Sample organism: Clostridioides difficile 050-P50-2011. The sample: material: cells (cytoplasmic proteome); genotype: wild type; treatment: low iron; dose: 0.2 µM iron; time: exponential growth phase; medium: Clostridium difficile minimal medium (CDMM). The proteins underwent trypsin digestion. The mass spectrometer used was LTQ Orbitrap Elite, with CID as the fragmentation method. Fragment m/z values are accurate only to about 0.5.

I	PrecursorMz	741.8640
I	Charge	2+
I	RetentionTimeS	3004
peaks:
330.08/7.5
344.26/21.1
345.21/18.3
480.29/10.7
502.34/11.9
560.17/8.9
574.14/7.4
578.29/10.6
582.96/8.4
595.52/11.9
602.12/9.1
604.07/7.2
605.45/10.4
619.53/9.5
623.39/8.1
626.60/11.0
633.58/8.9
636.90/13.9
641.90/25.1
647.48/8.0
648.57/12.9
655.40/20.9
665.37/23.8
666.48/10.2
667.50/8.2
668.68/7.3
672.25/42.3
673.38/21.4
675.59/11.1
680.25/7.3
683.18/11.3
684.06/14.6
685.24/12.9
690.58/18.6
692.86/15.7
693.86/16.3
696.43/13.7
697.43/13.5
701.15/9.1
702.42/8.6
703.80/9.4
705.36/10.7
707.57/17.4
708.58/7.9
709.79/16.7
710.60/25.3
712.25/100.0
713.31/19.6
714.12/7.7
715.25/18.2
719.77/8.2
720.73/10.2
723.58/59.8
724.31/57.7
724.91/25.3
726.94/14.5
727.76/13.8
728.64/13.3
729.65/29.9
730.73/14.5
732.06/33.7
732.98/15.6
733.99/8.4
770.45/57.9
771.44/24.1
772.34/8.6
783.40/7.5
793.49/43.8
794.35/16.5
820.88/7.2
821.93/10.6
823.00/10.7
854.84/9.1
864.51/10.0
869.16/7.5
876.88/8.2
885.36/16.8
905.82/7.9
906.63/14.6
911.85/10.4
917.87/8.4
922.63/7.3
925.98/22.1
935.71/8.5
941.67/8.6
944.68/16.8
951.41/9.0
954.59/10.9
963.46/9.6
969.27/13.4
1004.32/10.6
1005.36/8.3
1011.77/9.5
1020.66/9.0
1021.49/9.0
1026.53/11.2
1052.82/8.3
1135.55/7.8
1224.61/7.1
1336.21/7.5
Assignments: b3-H2O at 330.08 | y4 at 502.34 | b5-NH3 at 560.17 | y10 2+ at 641.90 | y5-H2O at 647.48 | y5 at 665.37 | y5 13C at 666.48 | b6-H2O at 672.25 | b6-H2O 13C at 673.38 | y6 at 793.49 | y6 13C at 794.35 | y7 at 906.63 | b8-H2O at 963.46 | y8 at 1020.66 | y9 at 1135.55
Likeliest peptide: EAM[Oxidation]DNIQYEIIK
Confidence in the match: 90%
Molecular formula: C64H103N15O23S
Calculated mass: 1481.7072 Da
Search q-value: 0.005
Measured neutral mass: 1481.713 Da
Stretches of unproven order: E1-A2, E9-K12